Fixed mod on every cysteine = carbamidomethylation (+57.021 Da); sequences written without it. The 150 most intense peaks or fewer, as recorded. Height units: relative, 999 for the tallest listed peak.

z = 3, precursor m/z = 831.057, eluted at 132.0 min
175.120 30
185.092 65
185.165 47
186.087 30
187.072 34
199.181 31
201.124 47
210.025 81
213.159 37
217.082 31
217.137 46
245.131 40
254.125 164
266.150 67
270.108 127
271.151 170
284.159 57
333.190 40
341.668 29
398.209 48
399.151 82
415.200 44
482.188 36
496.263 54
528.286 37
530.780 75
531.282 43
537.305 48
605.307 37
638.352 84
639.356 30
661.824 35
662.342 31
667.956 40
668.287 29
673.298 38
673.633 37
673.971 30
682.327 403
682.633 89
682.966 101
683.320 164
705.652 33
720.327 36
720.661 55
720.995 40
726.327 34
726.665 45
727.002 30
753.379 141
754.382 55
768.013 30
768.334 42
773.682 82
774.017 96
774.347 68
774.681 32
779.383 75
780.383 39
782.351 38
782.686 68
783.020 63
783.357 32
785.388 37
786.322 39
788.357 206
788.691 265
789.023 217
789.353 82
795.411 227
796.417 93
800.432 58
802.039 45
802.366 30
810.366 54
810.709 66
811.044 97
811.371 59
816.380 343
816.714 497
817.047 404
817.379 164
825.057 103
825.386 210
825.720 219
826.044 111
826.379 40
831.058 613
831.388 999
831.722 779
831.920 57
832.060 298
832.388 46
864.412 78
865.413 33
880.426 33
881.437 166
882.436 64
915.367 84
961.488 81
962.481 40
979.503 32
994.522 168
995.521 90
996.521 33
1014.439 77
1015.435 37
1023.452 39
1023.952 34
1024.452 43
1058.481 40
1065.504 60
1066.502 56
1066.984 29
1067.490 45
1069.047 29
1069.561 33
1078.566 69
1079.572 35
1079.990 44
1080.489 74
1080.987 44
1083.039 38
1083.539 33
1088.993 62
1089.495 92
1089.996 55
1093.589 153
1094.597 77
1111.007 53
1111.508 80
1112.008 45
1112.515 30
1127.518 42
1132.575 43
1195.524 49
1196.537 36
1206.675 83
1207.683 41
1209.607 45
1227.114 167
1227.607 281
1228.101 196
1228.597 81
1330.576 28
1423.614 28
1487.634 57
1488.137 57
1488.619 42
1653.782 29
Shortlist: no peptide assigned
Neutral mass: 2490.149 Da

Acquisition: Organisms in this study: Homo sapiens and Mus musculus. The peptides come from proteins digested with trypsin. Analysis was carried out on Q Exactive.